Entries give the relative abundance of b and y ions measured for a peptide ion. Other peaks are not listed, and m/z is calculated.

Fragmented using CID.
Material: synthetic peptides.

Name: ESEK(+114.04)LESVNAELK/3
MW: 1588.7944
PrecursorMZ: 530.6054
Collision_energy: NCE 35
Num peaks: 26
217.082 2 b2
260.197 14 y2
287.663 6 y5^2
337.198 10 y6^2
380.714 39 y7^2
389.239 13 y3
415.698 6 b6^2
445.235 17 y8^2
459.214 3 b7^2
460.277 20 y4
501.777 19 y9^2
508.748 15 b8^2
565.770 2 b9^2
574.320 100 y5
588.262 1 b4
601.288 2 b10^2
622.846 9 y10^2
665.810 8 b11^2
673.388 29 y6
687.367 8 y11^2
701.346 5 b5
722.352 3 b12^2
730.883 3 y12^2
760.420 76 y7
830.389 5 b6
889.463 14 y8

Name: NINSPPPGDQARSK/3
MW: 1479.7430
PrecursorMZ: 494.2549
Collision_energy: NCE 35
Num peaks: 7
228.134 11 b2
342.177 2 b3
429.209 3 b4
478.251 1 y9^2
526.778 18 y10^2
570.294 8 y11^2
627.315 100 y12^2

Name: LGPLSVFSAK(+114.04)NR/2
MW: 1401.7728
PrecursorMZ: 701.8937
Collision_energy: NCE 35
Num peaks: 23
268.166 6 b3
289.162 8 y2
381.250 8 b4
468.282 8 b5
511.773 4 y8^2
531.300 24 y3
557.816 2 b10^2
567.350 13 b6
568.315 4 y9^2
602.337 30 y4
614.838 4 b11^2
616.841 69 y10^2
645.352 30 y11^2
689.369 51 y5
714.419 5 b7
801.451 6 b8
836.437 100 y6
872.488 5 b9
935.506 32 y7
1022.538 33 y8
1114.625 8 b10
1135.622 2 y9
1228.668 3 b11

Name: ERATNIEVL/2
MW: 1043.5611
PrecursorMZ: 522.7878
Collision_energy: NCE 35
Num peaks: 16
229.622 2 b4^2
231.170 24 y2
286.151 2 b2
343.185 1 b6^2
357.188 1 b3
360.213 5 y3
407.706 12 b7^2
457.241 100 b8^2
458.236 30 b4
473.297 3 y4
572.279 4 b5
587.340 1 y5
685.363 12 b6
759.425 1 y7
814.405 58 b7
913.474 17 b8

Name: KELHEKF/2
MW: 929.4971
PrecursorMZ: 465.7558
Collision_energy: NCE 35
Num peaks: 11
166.086 33 y1
294.181 33 y2
371.229 17 b3
383.216 100 b6^2
401.708 33 y6^2
423.224 17 y3
508.288 17 b4
560.283 33 y4
637.330 17 b5
673.367 50 y5
765.425 17 b6

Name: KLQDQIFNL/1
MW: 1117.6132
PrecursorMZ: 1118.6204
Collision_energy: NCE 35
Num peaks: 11
370.245 7 b3
393.213 2 y3
485.272 63 b4
506.297 2 y4
613.330 13 b5
634.356 12 y5
726.414 94 b6
873.483 100 b7
877.441 6 y7
987.526 83 b8
990.525 11 y8